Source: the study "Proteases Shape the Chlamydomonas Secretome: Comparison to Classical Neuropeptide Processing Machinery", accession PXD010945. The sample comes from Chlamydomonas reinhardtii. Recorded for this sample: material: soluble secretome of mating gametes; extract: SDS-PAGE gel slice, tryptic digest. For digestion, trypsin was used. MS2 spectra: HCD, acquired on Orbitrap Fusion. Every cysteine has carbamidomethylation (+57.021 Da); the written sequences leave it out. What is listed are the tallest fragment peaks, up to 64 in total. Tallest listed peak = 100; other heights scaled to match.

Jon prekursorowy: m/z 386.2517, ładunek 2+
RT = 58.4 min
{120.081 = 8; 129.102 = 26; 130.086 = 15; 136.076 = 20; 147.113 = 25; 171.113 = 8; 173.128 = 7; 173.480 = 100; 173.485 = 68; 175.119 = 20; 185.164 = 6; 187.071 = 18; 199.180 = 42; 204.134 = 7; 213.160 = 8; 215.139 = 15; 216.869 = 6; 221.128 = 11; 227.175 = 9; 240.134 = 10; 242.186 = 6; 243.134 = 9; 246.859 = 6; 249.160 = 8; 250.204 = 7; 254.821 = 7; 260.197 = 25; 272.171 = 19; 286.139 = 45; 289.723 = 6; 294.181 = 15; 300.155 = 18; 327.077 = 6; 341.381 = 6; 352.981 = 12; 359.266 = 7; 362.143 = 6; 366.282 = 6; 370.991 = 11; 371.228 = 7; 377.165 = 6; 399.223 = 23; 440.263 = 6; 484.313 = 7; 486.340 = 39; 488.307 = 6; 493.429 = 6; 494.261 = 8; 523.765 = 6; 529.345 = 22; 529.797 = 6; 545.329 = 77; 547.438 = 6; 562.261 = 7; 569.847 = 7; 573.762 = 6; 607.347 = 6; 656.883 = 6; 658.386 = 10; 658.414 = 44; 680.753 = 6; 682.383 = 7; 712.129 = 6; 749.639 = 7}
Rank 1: LLGEVIK
Estimated confidence: more likely than not
Could also be: ILGEVIK, less likely
Annotation for the first candidate:
m/z 545.329: y5+
m/z 286.139: int GEV
m/z 658.414: y6+
m/z 199.180: a2+
m/z 129.102: y1-H2O+
m/z 260.197: y2+
m/z 147.113: y1+
m/z 399.223: int LGEV
m/z 300.155: int LGE
m/z 130.086: y1-NH3+
m/z 227.175: b2+
m/z 359.266: y3+
m/z 488.307: y4+
m/z 242.186: y2-H2O+